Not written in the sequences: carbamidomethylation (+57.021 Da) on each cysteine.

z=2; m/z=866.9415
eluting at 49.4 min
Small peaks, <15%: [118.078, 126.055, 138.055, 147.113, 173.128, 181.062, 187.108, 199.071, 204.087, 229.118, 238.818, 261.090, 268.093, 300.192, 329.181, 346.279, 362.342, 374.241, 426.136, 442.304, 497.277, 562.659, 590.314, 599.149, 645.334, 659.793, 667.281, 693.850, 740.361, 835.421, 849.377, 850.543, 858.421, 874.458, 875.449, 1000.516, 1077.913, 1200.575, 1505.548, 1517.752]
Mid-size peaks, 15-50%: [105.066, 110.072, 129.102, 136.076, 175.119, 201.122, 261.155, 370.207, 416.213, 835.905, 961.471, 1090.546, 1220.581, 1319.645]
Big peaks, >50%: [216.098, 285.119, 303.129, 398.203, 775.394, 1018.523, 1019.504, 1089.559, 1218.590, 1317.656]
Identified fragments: y1-H2O 129.102 | y1 147.113 | int. SI-CO 173.128 | int. SV 187.108 | b2-NH3 199.071 | int. SI 201.122 | b2 216.098 | int. VE 229.118 | y2 261.155 | b3-H2O 285.119 | int. SIV 300.192 | b3 303.129 | int. QSI 329.181 | y3 374.241 | b4-H2O 398.203 | b4 416.213 | b5-H2O 497.277 | y5 590.314 | y7 775.394 | precursor-NH3++ 858.421 | y8 874.458 | y10-H2O 1000.516 | y10 1018.523 | y11 1089.559 | y12-H2O 1200.575 | y12 1218.590 | y13 1317.656 | y15 1517.752
Call: SQSIVEAGSVGQTDLNK, probability 0.99
Modified residues: none; Molecular formula: C71H121N21O29; Theoretical neutral mass: 1731.8639 Da; Bonds covered: 12 of 16; From protein: Paralemmin-3 (PALM3, A6NDB9); Location: 124-140; Organism: Homo sapiens; Precursor neutral mass: 1731.868 Da; Residues whose order the peaks leave open: S1-Q2, G8-S9, G11-Q12, T13-D14

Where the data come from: Taxonomy: Homo sapiens. Conditions of this sample: method: Q Exactive, LC-MS/MS. Fragmentation = HCD.